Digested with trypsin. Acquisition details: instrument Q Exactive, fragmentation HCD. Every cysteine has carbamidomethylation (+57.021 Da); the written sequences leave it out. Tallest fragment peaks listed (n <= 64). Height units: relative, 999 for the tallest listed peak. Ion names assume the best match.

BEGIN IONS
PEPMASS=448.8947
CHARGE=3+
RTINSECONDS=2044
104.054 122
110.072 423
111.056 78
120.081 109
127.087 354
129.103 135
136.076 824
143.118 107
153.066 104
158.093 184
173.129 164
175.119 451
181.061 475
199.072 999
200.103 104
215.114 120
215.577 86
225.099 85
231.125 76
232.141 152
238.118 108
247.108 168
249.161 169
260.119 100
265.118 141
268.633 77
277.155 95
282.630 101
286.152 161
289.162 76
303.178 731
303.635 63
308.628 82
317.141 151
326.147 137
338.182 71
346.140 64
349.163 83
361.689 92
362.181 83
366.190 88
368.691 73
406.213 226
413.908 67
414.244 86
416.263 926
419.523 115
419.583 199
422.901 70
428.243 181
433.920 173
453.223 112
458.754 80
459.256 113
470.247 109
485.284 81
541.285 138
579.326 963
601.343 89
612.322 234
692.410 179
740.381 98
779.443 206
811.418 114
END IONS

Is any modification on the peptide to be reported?
Modifications to report: none.

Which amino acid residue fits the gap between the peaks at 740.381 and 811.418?
With a residue mass of 71.037, alanine (A) matches the gap of 71.037.

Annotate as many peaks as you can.
175.119 is y(1), 470.247 is y(4), 541.285 is y(5), 612.322 is y(6), 740.381 is y(7), 811.418 is y(8), 406.213 is y(8) 2+, 158.093 is y(1)-NH3, 453.223 is y(4)-NH3, 361.689 is y(7)-H2O 2+, 362.181 is y(7)-NH3 2+, 346.140 is b(3)-H2O, 265.118 is a(2), 110.072 is H immonium, 136.076 is Y immonium

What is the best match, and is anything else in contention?
EYAGIAQAAHSAR (almost certain)